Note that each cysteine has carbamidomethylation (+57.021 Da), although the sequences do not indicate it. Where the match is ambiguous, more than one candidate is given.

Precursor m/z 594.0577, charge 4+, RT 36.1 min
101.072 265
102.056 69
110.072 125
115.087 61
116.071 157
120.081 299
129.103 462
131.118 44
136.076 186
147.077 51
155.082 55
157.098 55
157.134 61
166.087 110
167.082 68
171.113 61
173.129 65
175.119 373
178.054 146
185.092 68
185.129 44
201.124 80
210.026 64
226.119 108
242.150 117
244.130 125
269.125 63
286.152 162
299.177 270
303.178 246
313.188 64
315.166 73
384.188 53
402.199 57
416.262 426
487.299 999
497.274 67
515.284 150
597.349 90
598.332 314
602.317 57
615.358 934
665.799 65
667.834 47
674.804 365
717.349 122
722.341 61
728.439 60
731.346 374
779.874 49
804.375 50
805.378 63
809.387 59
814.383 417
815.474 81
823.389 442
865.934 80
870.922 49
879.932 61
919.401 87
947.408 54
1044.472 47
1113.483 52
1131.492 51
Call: KDASLSSDDTGRDLPSIQALQR
Probability: 99%
Other contenders: none
Molecular formula: C97H165N31O38
Backbone bonds with an ion: 16 of 21
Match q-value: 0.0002
Measured neutral mass: 2372.202 Da
Residues the ladder does not order: K1-D2, S7-D8, T10-D13
Peak annotations: 101.072 immonium Q, 157.098 int. PS-CO, 157.134 int. AL-CO, 167.082 int. PS-H2O, 173.129 int. SL-CO, 175.119 y1, 185.092 int. PS, 185.129 int. AL, 201.124 int. SL, 226.119 b2-H2O, 242.150 int. IQ, 244.130 b2, 286.152 y2-NH3, 303.178 y2, 313.188 int. IQA, 315.166 b3, 384.188 b4-H2O, 402.199 b4, 416.262 y3, 487.299 y4, 497.274 b5-H2O, 515.284 b5, 598.332 y5-NH3, 602.317 b6, 615.358 y5, 665.799 b13-H2O++, 674.804 b13++, 722.341 b14-H2O++, 728.439 y6, 731.346 b14++, 779.874 b15++, 804.375 b8, 814.383 b16-H2O++, 815.474 y7, 823.389 b16++, 870.922 b17-H2O++, 879.932 b17++, 919.401 b9

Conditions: Species: Macrostomum lignano. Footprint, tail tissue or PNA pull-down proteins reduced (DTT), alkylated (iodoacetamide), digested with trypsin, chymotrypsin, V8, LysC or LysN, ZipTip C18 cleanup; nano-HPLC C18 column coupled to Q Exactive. Peptides were produced with Lys-N as the protease. Tandem mass spectra were obtained on Q Exactive by means of HCD fragmentation.